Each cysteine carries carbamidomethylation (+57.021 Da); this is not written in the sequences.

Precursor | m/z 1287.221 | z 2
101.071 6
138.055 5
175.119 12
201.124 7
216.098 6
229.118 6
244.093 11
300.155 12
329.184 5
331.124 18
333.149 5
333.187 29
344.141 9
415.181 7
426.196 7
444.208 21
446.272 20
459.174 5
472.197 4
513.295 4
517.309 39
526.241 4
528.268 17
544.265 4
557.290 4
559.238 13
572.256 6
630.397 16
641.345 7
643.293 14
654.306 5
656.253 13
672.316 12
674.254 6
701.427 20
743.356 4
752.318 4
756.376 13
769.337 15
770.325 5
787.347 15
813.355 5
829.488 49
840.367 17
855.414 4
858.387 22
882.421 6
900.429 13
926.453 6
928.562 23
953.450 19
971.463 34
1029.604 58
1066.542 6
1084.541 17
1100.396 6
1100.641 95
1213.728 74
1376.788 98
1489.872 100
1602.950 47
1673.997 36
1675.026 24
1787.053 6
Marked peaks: imm Q 101.071, y1 175.119, b2 201.124, internal SQ 216.098, internal DL 229.118, internal QD 244.093, internal DLA 300.155, b3 329.184, internal SQD 331.124, y3 333.187, internal DDLA 415.181, b4-H2O 426.196, b4 444.208, y4 446.272, internal DLDD 459.174, y5 517.309, b5 557.290, y6 630.397, b6-H2O 654.306, b6 672.316, y7 701.427, b7-H2O 769.337, b7-NH3 770.325, b7 787.347, y8 829.488, b8-H2O 882.421, b8 900.429, y9 928.562, b9-H2O 953.450, b9 971.463, y10 1029.604, b10-H2O 1066.542, b10 1084.541, y11 1100.641, y12 1213.728, y13 1376.788, y14 1489.872, y15 1602.950, y16 1673.997, y17 1787.053
Likeliest peptide: LSQDLDDLAILYLATVQAIALGTR
Confidence: 0.90
PTMs: none; Bonds covered: 21 of 23; From protein: FGGY carbohydrate kinase domain-containing protein (FGGY, Q96C11); Residues: 413-436; Protein's organism: Homo sapiens; Residues whose order the peaks leave open: L1-S2, G22-T23

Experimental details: Biological source: Homo sapiens. Conditions of this sample: run type: fraction series; material: kidney cortex biopsy, pooled; fraction: gel slice 13. The digestion used trypsin. The mass spectrometer was Q Exactive HF.